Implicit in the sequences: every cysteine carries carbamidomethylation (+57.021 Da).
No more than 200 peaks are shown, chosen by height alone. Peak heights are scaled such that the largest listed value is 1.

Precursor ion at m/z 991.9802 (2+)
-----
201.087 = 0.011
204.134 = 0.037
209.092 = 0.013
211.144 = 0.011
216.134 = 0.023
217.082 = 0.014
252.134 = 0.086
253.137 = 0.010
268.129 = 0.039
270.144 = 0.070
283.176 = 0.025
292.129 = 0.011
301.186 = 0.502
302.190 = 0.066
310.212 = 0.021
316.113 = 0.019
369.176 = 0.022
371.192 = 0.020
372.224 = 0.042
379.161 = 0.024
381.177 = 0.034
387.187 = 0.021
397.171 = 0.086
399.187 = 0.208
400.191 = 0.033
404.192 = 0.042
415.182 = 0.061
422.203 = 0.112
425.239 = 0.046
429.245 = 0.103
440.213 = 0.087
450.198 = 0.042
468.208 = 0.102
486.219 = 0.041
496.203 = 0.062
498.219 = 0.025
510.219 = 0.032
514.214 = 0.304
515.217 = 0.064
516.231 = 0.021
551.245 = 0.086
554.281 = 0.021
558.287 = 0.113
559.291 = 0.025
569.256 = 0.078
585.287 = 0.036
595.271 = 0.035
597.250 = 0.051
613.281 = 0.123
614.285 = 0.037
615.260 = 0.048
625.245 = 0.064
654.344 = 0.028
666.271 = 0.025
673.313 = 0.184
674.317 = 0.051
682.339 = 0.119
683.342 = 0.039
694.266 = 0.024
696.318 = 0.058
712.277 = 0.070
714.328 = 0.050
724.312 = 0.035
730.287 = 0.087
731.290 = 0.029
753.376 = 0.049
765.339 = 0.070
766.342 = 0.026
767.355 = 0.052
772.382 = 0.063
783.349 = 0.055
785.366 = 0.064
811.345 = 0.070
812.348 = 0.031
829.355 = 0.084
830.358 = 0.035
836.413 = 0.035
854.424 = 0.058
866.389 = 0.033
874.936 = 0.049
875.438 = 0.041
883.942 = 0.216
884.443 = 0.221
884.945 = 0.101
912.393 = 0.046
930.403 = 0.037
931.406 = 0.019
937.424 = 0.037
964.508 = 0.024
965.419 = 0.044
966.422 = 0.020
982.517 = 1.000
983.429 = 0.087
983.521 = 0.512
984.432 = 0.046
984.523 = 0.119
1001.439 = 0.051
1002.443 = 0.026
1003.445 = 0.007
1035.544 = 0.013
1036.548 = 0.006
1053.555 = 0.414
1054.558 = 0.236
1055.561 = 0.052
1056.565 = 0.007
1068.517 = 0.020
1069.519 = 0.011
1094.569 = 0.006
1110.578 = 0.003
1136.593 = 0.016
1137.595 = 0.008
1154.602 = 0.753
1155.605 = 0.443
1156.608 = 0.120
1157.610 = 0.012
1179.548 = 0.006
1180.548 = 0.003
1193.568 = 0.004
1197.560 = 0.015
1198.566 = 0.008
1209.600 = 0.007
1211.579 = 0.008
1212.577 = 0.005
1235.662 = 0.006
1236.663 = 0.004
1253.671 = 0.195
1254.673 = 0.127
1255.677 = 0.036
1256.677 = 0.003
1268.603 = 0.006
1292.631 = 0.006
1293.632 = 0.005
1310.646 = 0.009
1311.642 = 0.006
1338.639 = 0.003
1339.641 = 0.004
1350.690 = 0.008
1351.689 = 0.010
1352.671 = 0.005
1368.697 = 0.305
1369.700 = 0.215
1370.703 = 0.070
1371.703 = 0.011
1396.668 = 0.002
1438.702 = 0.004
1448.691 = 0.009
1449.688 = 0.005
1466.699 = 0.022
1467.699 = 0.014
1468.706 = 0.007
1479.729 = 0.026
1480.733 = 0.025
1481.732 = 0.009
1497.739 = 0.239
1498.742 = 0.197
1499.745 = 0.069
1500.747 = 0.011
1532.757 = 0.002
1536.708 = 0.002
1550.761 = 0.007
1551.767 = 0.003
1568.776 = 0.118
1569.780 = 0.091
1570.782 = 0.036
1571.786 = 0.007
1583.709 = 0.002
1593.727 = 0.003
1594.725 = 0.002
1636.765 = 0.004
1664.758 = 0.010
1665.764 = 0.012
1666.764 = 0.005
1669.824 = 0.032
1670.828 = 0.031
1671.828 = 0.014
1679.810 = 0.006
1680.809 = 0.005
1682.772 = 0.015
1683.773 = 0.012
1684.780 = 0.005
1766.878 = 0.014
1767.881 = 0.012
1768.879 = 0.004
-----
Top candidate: ST(+27.99)PTAEDVTAPLVDEGAPGK - 45% / S(+27.99)TPTAEDVTAPLVDEGAPGK - 40% / (+27.99)-STPTAEDVTAPLVDEGAPGK - 5%
The fragments leave the site open.
From protein: Microtubule-associated protein tau (MAPT, P10636)
Residues: 68-87
Species: Homo sapiens
Measured neutral mass: 1981.946 Da
Ion assignments (best match): [(201.087, "int AE"), (204.134, "y2"), (211.144, "int PL"), (217.082, "b2"), (252.134, "int PTA-H2O"), (253.137, "int PTA-H2O M+1"), (270.144, "int PTA"), (283.176, "y3-H2O"), (301.186, "y3"), (302.190, "y3 M+1"), (310.212, "int PLV"), (316.113, "int AED"), (372.224, "y4"), (387.187, "a4"), (397.171, "b4-H2O"), (399.187, "int T(+27.99)PTA"), (400.191, "int T(+27.99)PTA M+1"), (415.182, "b4"), (425.239, "int PLVD"), (429.245, "y5"), (468.208, "b5-H2O"), (486.219, "b5"), (514.214, "int PTAED"), (515.217, "int PTAED M+1"), (554.281, "int PLVDE"), (558.287, "y6"), (559.291, "y6 M+1"), (597.250, "b6-H2O"), (613.281, "int PTAEDV"), (614.285, "int PTAEDV M+1"), (615.260, "b6"), (673.313, "y7"), (674.317, "y7 M+1"), (712.277, "b7-H2O"), (730.287, "b7"), (731.290, "b7 M+1"), (772.382, "y8"), (811.345, "b8-H2O"), (812.348, "b8-H2O M+1"), (829.355, "b8"), (830.358, "b8 M+1"), (874.936, "y18-H2O^2"), (875.438, "y18-H2O^2 M+1"), (883.942, "y18^2"), (884.443, "y18^2 M+1"), (884.945, "y18^2 M+2"), (912.393, "b9-H2O"), (930.403, "b9"), (931.406, "b9 M+1"), (964.508, "y10-H2O"), (982.517, "y10"), (983.429, "b10-H2O"), (983.521, "y10 M+1"), (984.432, "b10-H2O M+1"), (984.523, "y10 M+2"), (1001.439, "b10"), (1002.443, "b10 M+1"), (1003.445, "b10 M+2"), (1035.544, "y11-H2O"), (1036.548, "y11-H2O M+1"), (1053.555, "y11"), (1054.558, "y11 M+1"), (1055.561, "y11 M+2"), (1056.565, "y11 M+3"), (1136.593, "y12-H2O"), (1137.595, "y12-H2O M+1"), (1154.602, "y12"), (1155.605, "y12 M+1"), (1156.608, "y12 M+2"), (1157.610, "y12 M+3"), (1193.568, "b12-H2O"), (1211.579, "b12"), (1212.577, "b12 M+1"), (1235.662, "y13-H2O"), (1236.663, "y13-H2O M+1"), (1253.671, "y13"), (1254.673, "y13 M+1"), (1255.677, "y13 M+2"), (1256.677, "y13 M+3"), (1292.631, "b13-H2O"), (1293.632, "b13-H2O M+1"), (1310.646, "b13"), (1311.642, "b13 M+1"), (1350.690, "y14-H2O"), (1351.689, "y14-H2O M+1"), (1368.697, "y14"), (1369.700, "y14 M+1"), (1370.703, "y14 M+2"), (1371.703, "y14 M+3"), (1479.729, "y15-H2O"), (1480.733, "y15-H2O M+1"), (1481.732, "y15-H2O M+2"), (1497.739, "y15"), (1498.742, "y15 M+1"), (1499.745, "y15 M+2"), (1500.747, "y15 M+3"), (1536.708, "b15-H2O"), (1550.761, "y16-H2O"), (1551.767, "y16-H2O M+1"), (1568.776, "y16"), (1569.780, "y16 M+1"), (1570.782, "y16 M+2"), (1571.786, "y16 M+3"), (1593.727, "b16-H2O"), (1594.725, "b16-H2O M+1"), (1664.758, "b17-H2O"), (1665.764, "b17-H2O M+1"), (1666.764, "b17-H2O M+2"), (1669.824, "y17"), (1670.828, "y17 M+1"), (1671.828, "y17 M+2"), (1682.772, "b17"), (1683.773, "b17 M+1"), (1684.780, "b17 M+2"), (1766.878, "y18"), (1767.881, "y18 M+1"), (1768.879, "y18 M+2")]

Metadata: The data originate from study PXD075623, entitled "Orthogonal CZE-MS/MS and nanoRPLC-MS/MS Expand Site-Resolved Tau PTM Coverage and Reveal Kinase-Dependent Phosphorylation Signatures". Organism(s): Homo sapiens. Recombinant human tau isoforms (2N4R, 1N4R, 0N3R) were phosphorylated in vitro by different kinases (GSK3β, TTBK1, DYRK1A, CDK) or left untreated, to map kinase-specific phosphorylation, acetylation and methylation sites. Digests were analyzed by both CZE-MS/MS and nanoRPLC-MS/MS in technical triplicates, and site lists were compiled across platforms. Sample conditions: material: recombinant tau protein; treatment: GSK3β in vitro phosphorylation; tau isoform: 2N4R. Enzymatic digestion was performed using trypsin. Instrument used: Orbitrap Exploris 480. Fragmentation used: HCD.